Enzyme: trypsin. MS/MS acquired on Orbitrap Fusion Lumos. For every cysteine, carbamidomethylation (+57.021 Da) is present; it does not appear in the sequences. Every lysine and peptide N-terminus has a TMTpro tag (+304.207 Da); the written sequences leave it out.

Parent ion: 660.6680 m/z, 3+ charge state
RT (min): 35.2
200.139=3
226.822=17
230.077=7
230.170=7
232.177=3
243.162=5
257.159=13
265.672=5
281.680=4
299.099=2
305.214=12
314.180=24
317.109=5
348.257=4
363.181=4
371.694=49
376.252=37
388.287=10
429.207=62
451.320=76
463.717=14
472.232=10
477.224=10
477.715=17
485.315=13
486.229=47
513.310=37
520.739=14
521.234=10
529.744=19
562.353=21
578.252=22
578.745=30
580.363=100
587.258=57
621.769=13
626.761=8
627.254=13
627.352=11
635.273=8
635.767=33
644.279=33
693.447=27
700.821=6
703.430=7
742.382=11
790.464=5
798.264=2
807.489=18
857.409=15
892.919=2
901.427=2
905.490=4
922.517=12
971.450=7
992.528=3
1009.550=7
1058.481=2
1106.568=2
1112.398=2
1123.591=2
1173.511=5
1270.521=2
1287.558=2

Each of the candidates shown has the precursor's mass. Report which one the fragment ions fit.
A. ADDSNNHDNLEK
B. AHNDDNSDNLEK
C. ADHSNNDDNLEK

Choose B, AHNDDNSDNLEK. Series b and y, matched ions: 13 for A, 25 for B and 14 for C.

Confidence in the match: almost certain
Interpreted peaks: 451.320 = y(1) +K, 580.363 = y(2) +E, 693.447 = y(3) +L, 807.489 = y(4) +N, 922.517 = y(5) +D, 1009.550 = y(6) +S, 1123.591 = y(7) +N, 376.252 = b(1) +A, 513.310 = b(2) +H, 257.159 = b(2)++, 627.352 = b(3) +N, 314.180 = b(3)++, 742.382 = b(4) +D, 371.694 = b(4)++, 857.409 = b(5) +D, 429.207 = b(5)++, 971.450 = b(6) +N, 486.229 = b(6)++, 1058.481 = b(7) +S, 529.744 = b(7)++, 1173.511 = b(8) +D, 587.258 = b(8)++, 1287.558 = b(9) +N, 644.279 = b(9)++, 700.821 = b(10)++ +L, 562.353 = y(2)-H2O, 281.680 = y(2)-H2O++, 790.464 = y(4)-NH3, 905.490 = y(5)-NH3, 992.528 = y(6)-NH3, 1106.568 = y(7)-NH3, 363.181 = b(4)-NH3++, 477.224 = b(6)-H2O++, 477.715 = b(6)-NH3++, 520.739 = b(7)-H2O++, 521.234 = b(7)-NH3++, 578.252 = b(8)-H2O++, 578.745 = b(8)-NH3++, 1270.521 = b(9)-NH3, 635.273 = b(9)-H2O++, 635.767 = b(9)-NH3++, 348.257 = a(1), 485.315 = a(2), 230.077 = int. ND, 299.099 = int. DNS-H2O, 317.109 = int. DNS, 305.214 = whole tag